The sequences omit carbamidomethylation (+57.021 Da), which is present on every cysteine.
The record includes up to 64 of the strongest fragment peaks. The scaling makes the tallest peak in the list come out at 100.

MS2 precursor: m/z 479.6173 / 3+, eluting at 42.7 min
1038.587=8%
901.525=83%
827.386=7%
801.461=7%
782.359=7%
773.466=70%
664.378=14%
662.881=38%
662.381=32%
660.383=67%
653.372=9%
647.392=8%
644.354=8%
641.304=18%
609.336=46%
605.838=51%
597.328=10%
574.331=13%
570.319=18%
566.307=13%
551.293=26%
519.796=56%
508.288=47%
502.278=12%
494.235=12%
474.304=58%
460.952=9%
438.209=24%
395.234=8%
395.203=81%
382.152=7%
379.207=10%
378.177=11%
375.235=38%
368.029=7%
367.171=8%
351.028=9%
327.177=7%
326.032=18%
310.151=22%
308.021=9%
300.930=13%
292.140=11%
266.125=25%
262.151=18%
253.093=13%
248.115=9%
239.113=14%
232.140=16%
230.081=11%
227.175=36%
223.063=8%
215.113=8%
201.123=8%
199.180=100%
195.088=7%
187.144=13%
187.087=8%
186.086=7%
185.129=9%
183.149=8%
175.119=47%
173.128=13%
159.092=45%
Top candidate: ILATHQLWVLSR
Confidence: 99%
Mods: none
Bonds covered: 11 of 11
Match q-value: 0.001
Order not fixed by the main ion series: none
Ion assignments: {"y1 +R": 175.119, "y2 +S": 262.151, "y3 +L": 375.235, "y4 +V": 474.304, "y5 +W": 660.383, "y6 +L": 773.466, "y7 +Q": 901.525, "y8 +H": 1038.587, "y8++": 519.796, "y9++ +T": 570.319, "y10++ +A": 605.838, "y11++ +L": 662.381, "b2 +IL": 227.175, "b6": 664.378, "y10-NH3++": 597.328, "y11-H2O++": 653.372, "a2": 199.180, "internal LS-CO": 173.128, "internal LA": 185.129, "internal LS": 201.123, "internal TH": 239.113, "internal HQ": 266.125, "internal ATH-H2O": 292.140, "internal ATH": 310.151, "internal THQ": 367.171, "internal HQL": 379.207, "internal ATHQ": 438.209, "Imm-W": 159.092, "y11++ M+1": 662.881}

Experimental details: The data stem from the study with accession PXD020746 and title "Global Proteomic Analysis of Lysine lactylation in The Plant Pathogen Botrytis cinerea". Mycelia grown in YEPD, lysed in urea buffer, TCA/acetone precipitated, trypsin digested, high-pH reverse-phase fractionated, anti-lactyllysine immunoaffinity enriched; nanoLC C18 reversed-phase, Q Exactive Orbitrap data-dependent MS/MS. Experimental condition: organism: Botrytis cinerea; strain: B05.10; material: mycelium; genotype: wild type; medium: YEPD; extract: anti-lactyllysine enriched tryptic peptides. Protease: trypsin. Measured on Q Exactive HF (HCD).